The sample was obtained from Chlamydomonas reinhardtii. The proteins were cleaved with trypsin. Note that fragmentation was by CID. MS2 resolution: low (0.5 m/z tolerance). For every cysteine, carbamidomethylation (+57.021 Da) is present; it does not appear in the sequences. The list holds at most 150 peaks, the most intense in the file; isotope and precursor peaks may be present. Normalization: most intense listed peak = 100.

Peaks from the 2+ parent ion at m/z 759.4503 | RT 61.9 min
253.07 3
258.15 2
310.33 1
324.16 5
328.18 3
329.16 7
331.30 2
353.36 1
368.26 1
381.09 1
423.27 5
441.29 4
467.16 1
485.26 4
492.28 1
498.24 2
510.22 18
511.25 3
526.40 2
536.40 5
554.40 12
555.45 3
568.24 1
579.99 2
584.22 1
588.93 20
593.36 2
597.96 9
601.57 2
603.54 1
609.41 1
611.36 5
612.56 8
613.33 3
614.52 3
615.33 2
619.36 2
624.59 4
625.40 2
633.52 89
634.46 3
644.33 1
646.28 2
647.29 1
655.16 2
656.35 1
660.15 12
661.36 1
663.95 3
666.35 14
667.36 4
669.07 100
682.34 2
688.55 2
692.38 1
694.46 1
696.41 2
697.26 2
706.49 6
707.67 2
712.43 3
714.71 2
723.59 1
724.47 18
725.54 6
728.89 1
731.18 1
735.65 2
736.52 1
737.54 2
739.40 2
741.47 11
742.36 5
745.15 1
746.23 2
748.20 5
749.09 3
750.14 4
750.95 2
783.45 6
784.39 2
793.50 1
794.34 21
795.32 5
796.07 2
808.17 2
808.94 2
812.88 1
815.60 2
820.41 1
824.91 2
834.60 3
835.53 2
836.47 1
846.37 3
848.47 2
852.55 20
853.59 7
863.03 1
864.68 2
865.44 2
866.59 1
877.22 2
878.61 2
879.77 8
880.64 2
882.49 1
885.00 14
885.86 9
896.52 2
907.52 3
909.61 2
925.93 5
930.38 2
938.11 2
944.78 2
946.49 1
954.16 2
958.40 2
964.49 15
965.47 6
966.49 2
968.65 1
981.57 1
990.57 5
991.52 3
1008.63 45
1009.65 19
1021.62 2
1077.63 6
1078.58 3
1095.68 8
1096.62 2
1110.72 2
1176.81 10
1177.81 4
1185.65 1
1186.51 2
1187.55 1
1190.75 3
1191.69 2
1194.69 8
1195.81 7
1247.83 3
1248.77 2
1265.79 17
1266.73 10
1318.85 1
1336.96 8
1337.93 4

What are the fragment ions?
y(2) (253.07), y(3) (324.16), b(3) (328.18), b(4) (441.29), y(5) (510.22), y(5) iso1 (511.25), a(5) (526.40), b(5)-H2O (536.40), b(5) (554.40), b(5) iso1 (555.45), b(6) (611.36), y(7) (666.35), y(7) iso1 (667.36), b(7)-H2O (706.49), b(7)-H2O iso1 (707.67), b(7) (724.47), b(7) iso1 (725.54), y(8) (794.34), y(8) iso1 (795.32), b(8)-H2O (834.60), b(8) (852.55), b(8) iso1 (853.59), y(9) (907.52), b(9) (909.61), y(10) (964.49), y(10) iso1 (965.47), b(10)-H2O (990.57), b(10) (1008.63), b(10) iso1 (1009.65), b(11) (1095.68), b(11) iso1 (1096.62), b(12)-H2O (1176.81), y(12) (1190.75), y(12) iso1 (1191.69), b(12) (1194.69), b(12) iso1 (1195.81), b(13)-H2O (1247.83), b(13) (1265.79), b(13) iso1 (1266.73), b(14) (1336.96), b(14) iso1 (1337.93)

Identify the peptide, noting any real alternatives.
LLTLLGLQGVSVAAY, probability 99%

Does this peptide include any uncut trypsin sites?
No missed sites.